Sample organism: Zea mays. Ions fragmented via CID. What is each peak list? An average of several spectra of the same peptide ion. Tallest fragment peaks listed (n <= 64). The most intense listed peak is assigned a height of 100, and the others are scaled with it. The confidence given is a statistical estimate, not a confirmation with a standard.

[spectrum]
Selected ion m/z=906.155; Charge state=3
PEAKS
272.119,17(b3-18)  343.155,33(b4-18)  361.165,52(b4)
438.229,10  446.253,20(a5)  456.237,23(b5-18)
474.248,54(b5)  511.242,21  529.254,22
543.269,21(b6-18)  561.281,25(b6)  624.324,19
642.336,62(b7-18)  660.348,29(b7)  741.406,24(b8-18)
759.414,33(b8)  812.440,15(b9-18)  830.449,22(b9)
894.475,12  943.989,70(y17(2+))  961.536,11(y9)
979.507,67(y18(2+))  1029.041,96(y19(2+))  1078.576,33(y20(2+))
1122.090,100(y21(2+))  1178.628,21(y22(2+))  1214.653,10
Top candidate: STTAISVVAPIC(cam)YAHLAAAQVGQFIK (strong)
Chemical formula: C123H198N32O35S; Calculated monoisotopic mass: 2715.4418 Da; Matched intensity: 90%; Backbone bonds with an ion: 7 of 25; Order not shown by the fragments: S1-A4, P10-A17, A18-K26